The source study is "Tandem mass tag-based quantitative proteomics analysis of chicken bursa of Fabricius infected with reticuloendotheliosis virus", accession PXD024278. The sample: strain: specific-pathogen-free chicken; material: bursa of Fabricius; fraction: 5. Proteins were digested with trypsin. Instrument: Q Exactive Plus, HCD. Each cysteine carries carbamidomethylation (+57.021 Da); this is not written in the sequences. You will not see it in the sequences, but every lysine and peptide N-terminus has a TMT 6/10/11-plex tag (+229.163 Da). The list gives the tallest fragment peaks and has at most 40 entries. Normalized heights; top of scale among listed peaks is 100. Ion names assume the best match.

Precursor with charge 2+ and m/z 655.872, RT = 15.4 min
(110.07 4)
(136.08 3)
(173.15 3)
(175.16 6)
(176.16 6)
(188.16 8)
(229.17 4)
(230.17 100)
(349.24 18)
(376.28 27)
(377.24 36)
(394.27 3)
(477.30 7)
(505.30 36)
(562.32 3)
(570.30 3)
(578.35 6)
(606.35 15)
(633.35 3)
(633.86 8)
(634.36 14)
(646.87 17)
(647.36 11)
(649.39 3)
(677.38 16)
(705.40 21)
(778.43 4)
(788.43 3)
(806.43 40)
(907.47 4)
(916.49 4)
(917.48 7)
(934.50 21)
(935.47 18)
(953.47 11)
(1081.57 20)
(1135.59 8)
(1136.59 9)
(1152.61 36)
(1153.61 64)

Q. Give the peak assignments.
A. {"230.17": "tag ion", "377.24": "b(1)", "376.28": "y(1)", "934.50": "y(6)", "705.40": "y(4)", "349.24": "a(1)", "935.47": "b(6)", "646.87": "prec-H2O²⁺", "677.38": "b(4)", "606.35": "b(3)", "634.36": "y(3)", "647.36": "prec-NH3²⁺", "477.30": "a(2)", "917.48": "y(6)-NH3", "578.35": "a(3)", "916.49": "y(6)-H2O", "907.47": "a(6)", "649.39": "a(4)", "788.43": "y(5)-H2O"}

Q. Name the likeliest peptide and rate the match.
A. FQTAEEK [99%]